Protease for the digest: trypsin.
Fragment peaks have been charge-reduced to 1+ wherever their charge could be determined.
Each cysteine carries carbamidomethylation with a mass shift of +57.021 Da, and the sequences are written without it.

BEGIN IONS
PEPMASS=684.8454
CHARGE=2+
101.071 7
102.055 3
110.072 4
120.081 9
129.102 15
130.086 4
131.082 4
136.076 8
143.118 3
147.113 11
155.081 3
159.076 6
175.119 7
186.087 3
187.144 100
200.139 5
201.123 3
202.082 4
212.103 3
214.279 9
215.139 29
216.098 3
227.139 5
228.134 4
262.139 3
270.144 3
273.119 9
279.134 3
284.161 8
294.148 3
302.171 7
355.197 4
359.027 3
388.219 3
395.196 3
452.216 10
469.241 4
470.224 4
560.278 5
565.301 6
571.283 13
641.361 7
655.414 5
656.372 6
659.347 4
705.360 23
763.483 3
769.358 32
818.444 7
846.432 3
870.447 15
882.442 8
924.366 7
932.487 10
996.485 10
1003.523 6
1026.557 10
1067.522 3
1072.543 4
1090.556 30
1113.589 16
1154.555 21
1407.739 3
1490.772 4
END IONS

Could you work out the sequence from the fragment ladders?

The precursor at m/z 684.8454 with charge 2+ has a neutral mass of 1367.676 Da.

y-ion series, C-terminus onward, starting at 19.018 (water plus a proton):
y1 147.113: +128.095 = K
y2 294.148: +147.035 = M(+15.99)
y3 395.196: +101.048 = T
y4 452.216: +57.020 = G
y5 565.301: +113.085 = L/I
y7 769.358: +204.057 = a gap that could be G + M(+15.99)
y8 882.442: +113.084 = L/I
y9 996.485: +114.043 = N
y10 1067.522: +71.037 = A
y11 1154.555: +87.033 = S
Last y -> MH+ (whole peptide): 214.13 = a gap that could be L/I + T

With a proton (1.007) as the starting point, the b ladder from the N-terminus reads:
b2 215.139: +214.132 = a gap that could be L/I + T
b3 302.171: +87.032 = S

Result: [214.132]SANL[204.057]LGTM(ox)K, incomplete where a mass is shown. Each L may be isoleucine.

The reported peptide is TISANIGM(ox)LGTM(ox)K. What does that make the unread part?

Gap 214.132 -> TI (214.132)
Gap 204.057 -> GM(ox) (204.057)
Whole peptide: calculated 1367.679 Da, measured 1367.676.

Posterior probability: 99%
Peak labels: 129.102 [y1-H2O] | 130.086 [y1-NH3] | 131.082 [int SA-CO] | 147.113 [y1] | 159.076 [int SA] | 186.087 [int AN] | 187.144 [a2] | 200.139 [int NI-CO] | 201.123 [int IS] | 215.139 [b2] | 228.134 [int NI] | 273.119 [int SAN] | 284.161 [b3-H2O] | 294.148 [y2] | 302.171 [b3] | 355.197 [b4-H2O] | 388.219 [y4-CH4SO] | 395.196 [y3] | 452.216 [y4] | 469.241 [b5-H2O] | 470.224 [b5-NH3] | 565.301 [y5] | 705.360 [y7-CH4SO] | 769.358 [y7] | 818.444 [y8-CH4SO] | 882.442 [y8] | 932.487 [y9-CH4SO] | 996.485 [y9] | 1003.523 [y10-CH4SO] | 1067.522 [y10] | 1090.556 [y11-CH4SO] | 1154.555 [y11]